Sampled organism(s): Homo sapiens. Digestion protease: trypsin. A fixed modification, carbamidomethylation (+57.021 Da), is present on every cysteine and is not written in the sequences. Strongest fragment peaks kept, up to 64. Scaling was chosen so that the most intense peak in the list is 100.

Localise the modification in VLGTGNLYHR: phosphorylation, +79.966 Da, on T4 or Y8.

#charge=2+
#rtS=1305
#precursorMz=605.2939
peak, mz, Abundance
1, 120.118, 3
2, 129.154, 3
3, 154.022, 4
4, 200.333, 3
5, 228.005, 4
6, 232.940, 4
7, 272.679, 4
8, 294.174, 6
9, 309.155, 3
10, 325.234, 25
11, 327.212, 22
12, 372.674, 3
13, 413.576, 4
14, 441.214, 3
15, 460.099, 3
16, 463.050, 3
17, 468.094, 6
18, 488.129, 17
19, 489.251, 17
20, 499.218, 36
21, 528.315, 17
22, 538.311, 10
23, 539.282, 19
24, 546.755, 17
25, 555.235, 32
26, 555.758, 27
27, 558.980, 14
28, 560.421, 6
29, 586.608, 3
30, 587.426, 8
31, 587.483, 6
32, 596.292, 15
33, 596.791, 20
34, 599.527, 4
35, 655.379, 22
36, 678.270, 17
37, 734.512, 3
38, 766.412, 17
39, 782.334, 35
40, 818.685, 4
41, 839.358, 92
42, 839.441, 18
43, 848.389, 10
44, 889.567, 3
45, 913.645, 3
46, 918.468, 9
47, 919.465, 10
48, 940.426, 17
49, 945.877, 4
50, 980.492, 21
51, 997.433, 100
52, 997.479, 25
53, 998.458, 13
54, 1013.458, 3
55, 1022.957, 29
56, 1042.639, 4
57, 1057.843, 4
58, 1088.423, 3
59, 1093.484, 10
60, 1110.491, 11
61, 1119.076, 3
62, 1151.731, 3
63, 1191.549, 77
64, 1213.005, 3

The modification sits at Y8, so the peptide is VLGTGNLY(+79.97)HR. The signal assigned to b7 at 655.379, y5 at 782.334 and y6 at 839.358 is compatible with Y8 and not with T4.

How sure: 99%
Labelled peaks: 782.33 y5, 839.36 y6, 997.43 y8, 499.22 y8++, 555.76 y9++, 655.38 b7, 1093.48 y9-NH3, 546.76 y9-H2O++, 596.29 prec-H2O++, 596.79 prec-H2O++ isotope